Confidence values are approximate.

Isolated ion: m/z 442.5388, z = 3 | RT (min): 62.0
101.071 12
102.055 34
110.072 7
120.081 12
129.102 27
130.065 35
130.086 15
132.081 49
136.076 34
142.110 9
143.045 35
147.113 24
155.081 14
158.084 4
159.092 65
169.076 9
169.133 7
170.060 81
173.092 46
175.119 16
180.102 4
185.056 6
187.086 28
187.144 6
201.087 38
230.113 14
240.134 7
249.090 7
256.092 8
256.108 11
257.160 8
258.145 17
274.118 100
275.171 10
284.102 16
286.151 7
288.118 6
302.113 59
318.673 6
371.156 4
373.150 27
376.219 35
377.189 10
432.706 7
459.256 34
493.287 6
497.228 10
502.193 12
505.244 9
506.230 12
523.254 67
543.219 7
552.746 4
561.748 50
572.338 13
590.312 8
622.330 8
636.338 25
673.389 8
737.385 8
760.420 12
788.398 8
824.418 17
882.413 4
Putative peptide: DWAESTLM[Oxidation]TQK, probability 0.99
Modified residues: oxidation on M8
Precursor error: -1.8 ppm
Intensity explained: 61%
Source protein: Coagulation factor X (F10, P00742)
What each peak is:
101.071 12 imm. Q
102.055 34 imm. E
110.072 7 n/a
120.081 12 n/a
129.102 27 y1-H2O
130.065 35 n/a
130.086 15 y1-NH3
132.081 49 n/a
136.076 34 n/a
142.110 9 n/a
143.045 35 n/a
147.113 24 y1
155.081 14 n/a
158.084 4 n/a
159.092 65 imm. W
169.076 9 n/a
169.133 7 n/a
170.060 81 n/a
173.092 46 internal AE-CO
175.119 16 n/a
180.102 4 y3-NH3 2+
185.056 6 n/a
187.086 28 n/a
187.144 6 n/a
201.087 38 internal AE
230.113 14 internal TQ
240.134 7 n/a
249.090 7 internal M[Oxidation]T
256.092 8 n/a
256.108 11 n/a
257.160 8 y2-H2O
258.145 17 y2-NH3
274.118 100 a2
275.171 10 y2
284.102 16 b2-H2O
286.151 7 n/a
288.118 6 internal AES
302.113 59 b2
318.673 6 y5 2+
371.156 4 n/a
373.150 27 b3
376.219 35 y3
377.189 10 n/a
432.706 7 n/a
459.256 34 y4-CH4SO
493.287 6 n/a
497.228 10 n/a
502.193 12 b4
505.244 9 y4-H2O
506.230 12 y4-NH3
523.254 67 y4
543.219 7 n/a
552.746 4 n/a
561.748 50 n/a
572.338 13 y5-CH4SO
590.312 8 n/a
622.330 8 n/a
636.338 25 y5
673.389 8 y6-CH4SO
737.385 8 y6
760.420 12 y7-CH4SO
788.398 8 n/a
824.418 17 y7
882.413 4 n/a

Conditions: Taxon: Homo sapiens. The sample: extract: depleted plasma, basic reversed-phase peptide fraction; fraction: 5. Proteins were digested with trypsin. Fragment ions were generated by HCD.